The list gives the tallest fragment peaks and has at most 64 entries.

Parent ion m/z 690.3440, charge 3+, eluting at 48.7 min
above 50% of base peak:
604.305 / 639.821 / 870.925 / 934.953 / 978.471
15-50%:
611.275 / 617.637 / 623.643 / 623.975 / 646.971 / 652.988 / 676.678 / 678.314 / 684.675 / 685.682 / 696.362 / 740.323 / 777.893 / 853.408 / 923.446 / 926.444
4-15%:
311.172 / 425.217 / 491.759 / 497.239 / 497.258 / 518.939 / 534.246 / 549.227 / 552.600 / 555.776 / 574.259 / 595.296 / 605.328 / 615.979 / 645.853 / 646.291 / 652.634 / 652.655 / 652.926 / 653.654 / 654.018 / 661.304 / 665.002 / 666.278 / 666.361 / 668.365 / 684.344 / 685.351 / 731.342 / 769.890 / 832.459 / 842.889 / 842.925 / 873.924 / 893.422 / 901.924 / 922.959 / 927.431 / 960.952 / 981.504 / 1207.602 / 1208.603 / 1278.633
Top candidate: LSQGEYIAPEKIEDAYSR [99%]
Molecular formula: C91H141N23O32
Error: -0.5 ppm
Bond coverage: 13 of 17
Precursor neutral mass: 2068.010 Da
Annotated peaks:
y15++	870.925
y11++	639.821
y16++	934.953
y17++	978.471
y10++	604.305
y13++	777.893
y16+++ isotope	623.975
y6	740.323
b6	678.314
y7	853.408
y12++	696.362
y16+++	623.643
y16-NH3++	926.444
y5	611.275
prec-NH3+++	684.675
y11	1278.633
y10-H2O++	595.296
y8	981.504
y17+++	652.655
b3-H2O	311.172
y10 isotope	1208.603
y10	1207.602
b5-H2O	497.239
y3	425.217
y9++	555.776
prec-H2O+++	684.344

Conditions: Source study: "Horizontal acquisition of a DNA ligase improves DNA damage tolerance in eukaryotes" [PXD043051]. The sample originates from Adineta vaga. Experimental condition: material: whole animal soluble protein extract. The peptides come from proteins digested with trypsin. Measurements were performed with timsTOF Pro as the instrument.